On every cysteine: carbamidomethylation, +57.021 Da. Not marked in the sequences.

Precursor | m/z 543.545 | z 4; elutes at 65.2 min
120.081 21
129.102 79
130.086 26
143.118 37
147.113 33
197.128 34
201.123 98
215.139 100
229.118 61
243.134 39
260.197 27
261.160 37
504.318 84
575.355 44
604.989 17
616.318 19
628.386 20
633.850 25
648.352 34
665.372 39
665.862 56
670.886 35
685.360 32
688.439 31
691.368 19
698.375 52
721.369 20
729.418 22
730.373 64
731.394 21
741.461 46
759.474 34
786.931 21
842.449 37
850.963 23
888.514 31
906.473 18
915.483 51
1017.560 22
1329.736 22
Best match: VEIEQDKPSKEEALAPFLK
Assignment confidence: very high, 99%
Molecular formula: C98H159N23O32
Calculated mass: 2170.1522 Da
Share of listed intensity explained: 69%
Cleavages seen: 15 of 18
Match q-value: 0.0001
Protein: S1 motif domain-containing protein (KIW84_065128, A0A9D4WEK3)
Organism: Pisum sativum
Precursor neutral mass: 2170.151 Da
Order not fixed by the main ion series: P8-K10, P16-F17
Assignments:
y1 147.113
y2 260.197
y4 504.318
y5 575.355
y6 688.439
y7 759.474
y8 888.514
y9 1017.560
y12 1329.736
y12²⁺ 665.372
y13²⁺ 729.418
y14²⁺ 786.931
y15²⁺ 850.963
y16²⁺ 915.483
y17³⁺ 648.352
y18³⁺ 691.368
b2 229.118
y1-H2O 129.102
y1-NH3 130.086
y15-NH3²⁺ 842.449
y16-H2O²⁺ 906.473
a2 201.123
internal-EI-CO 215.139
internal-EI 243.134
internal-FL 261.160
immonium F 120.081

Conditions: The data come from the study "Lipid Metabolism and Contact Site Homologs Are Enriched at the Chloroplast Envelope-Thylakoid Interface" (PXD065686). The biological material was derived from Lathyrus oleraceus. Protease for the digest: trypsin. Tandem mass spectra were obtained on Orbitrap Eclipse.